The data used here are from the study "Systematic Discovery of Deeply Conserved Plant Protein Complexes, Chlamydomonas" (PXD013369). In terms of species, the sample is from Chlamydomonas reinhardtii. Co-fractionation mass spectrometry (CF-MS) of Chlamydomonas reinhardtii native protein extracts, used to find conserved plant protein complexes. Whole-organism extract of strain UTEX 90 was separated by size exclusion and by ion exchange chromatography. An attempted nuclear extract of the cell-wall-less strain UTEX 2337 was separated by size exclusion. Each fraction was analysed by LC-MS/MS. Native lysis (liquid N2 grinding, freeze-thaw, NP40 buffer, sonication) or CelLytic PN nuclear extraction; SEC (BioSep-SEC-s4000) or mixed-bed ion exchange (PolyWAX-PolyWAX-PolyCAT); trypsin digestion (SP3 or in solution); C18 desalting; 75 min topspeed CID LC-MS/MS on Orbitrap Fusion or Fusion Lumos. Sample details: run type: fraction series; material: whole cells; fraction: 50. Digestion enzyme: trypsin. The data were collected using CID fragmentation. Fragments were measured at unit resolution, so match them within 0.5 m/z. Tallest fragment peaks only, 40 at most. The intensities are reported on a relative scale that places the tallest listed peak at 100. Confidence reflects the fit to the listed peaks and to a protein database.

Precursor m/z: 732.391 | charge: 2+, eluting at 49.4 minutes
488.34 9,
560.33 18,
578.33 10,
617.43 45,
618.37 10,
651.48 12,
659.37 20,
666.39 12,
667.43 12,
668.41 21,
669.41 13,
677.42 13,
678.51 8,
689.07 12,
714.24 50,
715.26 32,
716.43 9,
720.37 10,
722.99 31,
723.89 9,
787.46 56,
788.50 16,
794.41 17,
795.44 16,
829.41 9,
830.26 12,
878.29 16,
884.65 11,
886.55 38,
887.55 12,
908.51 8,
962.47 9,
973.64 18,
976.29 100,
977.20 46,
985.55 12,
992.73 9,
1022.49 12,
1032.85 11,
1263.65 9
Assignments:
617.43,y6
787.46,y8
886.55,y9
985.55,y10
1263.65,y12
578.33,b5
677.42,b6
962.47,b9
560.33,b5-18
659.37,b6-18
829.41,b8-18
722.99,parent-18^2+
618.37,y6 isotope
788.50,y8 isotope
887.55,y9 isotope
Call: TVDYVVGLDQLGGK (0.90)
Modified residues: none
Bond coverage: 6 of 13
From protein: Thioredoxin domain-containing protein (CHLRE_01g037800v5, A8HMA7)
Residues: 150-163
Measured neutral mass: 1462.767 Da